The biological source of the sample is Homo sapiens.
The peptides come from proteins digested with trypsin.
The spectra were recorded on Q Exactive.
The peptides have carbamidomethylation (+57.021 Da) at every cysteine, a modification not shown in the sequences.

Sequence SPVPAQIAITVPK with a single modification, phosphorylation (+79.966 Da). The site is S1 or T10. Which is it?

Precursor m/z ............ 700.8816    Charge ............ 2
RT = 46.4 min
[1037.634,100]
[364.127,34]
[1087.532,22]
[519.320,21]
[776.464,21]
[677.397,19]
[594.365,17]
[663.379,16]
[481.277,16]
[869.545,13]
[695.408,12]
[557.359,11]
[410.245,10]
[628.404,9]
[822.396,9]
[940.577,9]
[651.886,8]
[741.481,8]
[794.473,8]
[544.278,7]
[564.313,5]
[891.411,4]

What is seen for b3 at 364.127, y10^2 at 519.320 and y10 at 1037.634 fits S1 and does not fit T10. The peptide is S(ph)PVPAQIAITVPK; the site is S1.

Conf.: 99%
Assigned peaks: 557.359: y5; 628.404: y6; 741.481: y7; 869.545: y8; 940.577: y9; 1037.634: y10; 519.320: y10^2; 364.127: b3; 651.886: prec-H3PO4^2; 481.277: internal PAQIA